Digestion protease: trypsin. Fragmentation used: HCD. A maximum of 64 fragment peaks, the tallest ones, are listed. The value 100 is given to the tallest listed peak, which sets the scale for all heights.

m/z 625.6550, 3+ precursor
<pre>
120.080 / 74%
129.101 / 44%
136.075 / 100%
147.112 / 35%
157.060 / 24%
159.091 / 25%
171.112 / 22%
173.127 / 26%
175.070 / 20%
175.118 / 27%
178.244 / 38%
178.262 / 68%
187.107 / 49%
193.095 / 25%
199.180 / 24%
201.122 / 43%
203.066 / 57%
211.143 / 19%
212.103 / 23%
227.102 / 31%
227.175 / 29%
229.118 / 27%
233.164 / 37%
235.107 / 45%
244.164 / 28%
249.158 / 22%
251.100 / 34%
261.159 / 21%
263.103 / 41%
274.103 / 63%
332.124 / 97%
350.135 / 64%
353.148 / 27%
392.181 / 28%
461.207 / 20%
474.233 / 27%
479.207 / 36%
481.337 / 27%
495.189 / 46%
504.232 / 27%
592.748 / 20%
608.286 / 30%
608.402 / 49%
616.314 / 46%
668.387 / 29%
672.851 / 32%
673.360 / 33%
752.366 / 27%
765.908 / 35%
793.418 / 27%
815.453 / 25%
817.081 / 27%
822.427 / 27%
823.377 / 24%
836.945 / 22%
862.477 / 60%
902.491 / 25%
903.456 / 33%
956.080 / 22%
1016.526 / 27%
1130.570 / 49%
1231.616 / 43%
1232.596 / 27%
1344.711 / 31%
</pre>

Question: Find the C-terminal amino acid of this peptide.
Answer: Lysine, i.e. K.

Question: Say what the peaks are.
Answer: F immonium at 120.080 | b3 at 274.103 | b2 at 203.066 | y9 at 1130.570 | y10²⁺ at 616.314 | y1-H2O at 129.101 | y10 at 1231.616 | y1 at 147.112 | y13²⁺ at 765.908 | y7 at 903.456 | y5 at 673.360 | y11²⁺ at 672.851 | y11 at 1344.711 | y8 at 1016.526 | y15²⁺ at 836.945 | a2 at 175.070

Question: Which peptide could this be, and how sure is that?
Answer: SDAASVLTNLETFHELK, 0.99

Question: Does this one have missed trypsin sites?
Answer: No missed sites.

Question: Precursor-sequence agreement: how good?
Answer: By calculation the m/z is 625.6547, which means an error of +0.5 ppm.

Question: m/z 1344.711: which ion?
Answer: What appears at m/z 1344.711 is y11, namely the last 11 residues (LTNLETFHELK), charge 1+.

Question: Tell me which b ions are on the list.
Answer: b2 and b3.